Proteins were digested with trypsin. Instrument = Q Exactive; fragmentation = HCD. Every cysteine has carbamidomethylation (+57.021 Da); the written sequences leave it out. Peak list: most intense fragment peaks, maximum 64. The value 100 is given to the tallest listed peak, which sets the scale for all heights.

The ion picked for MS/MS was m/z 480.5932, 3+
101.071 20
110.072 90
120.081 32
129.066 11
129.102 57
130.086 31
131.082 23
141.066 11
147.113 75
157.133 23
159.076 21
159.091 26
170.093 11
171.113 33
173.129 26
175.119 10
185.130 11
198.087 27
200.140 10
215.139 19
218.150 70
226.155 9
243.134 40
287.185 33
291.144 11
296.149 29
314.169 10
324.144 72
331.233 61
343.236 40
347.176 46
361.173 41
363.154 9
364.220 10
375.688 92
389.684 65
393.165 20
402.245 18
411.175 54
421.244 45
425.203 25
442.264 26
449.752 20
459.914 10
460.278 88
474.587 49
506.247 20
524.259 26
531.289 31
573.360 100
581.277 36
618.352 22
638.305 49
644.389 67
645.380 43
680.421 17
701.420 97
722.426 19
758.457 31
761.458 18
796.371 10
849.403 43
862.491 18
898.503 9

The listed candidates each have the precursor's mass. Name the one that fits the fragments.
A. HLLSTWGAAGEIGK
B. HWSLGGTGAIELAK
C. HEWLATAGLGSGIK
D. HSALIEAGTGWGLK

Option B. The number of matched b and y ions is 1 for A, 15 for B, 1 for C and 1 for D.

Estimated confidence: high
Assignments:
573.360 → y5
701.420 → y7
110.072 → Imm-H
460.278 → y4
147.113 → y1
324.144 → b2
218.150 → y2
644.389 → y6
389.684 → b8-H2O++
331.233 → y3
129.102 → y1-H2O
411.175 → b3
638.305 → b6
474.587 → precursor-H2O+++
421.244 → y9-H2O++
849.403 → b9-H2O
361.173 → b7-H2O++
243.134 → IE internal
581.277 → b5
287.185 → y5++
171.113 → LG internal
130.086 → y1-NH3
296.149 → a2
442.264 → y4-H2O
159.091 → Imm-W
524.259 → b4
425.203 → b9-H2O++
131.082 → GT-CO internal
157.133 → AI-CO internal
159.076 → GT internal
101.071 → GA-CO internal
506.247 → b4-H2O
449.752 → y10-H2O++
393.165 → b3-H2O
215.139 → IE-CO internal
291.144 → b5++
185.130 → AI internal
129.066 → GA internal
141.066 → GT-H2O internal
200.140 → y2-H2O
314.169 → AIE internal
796.371 → b8
898.503 → y10-H2O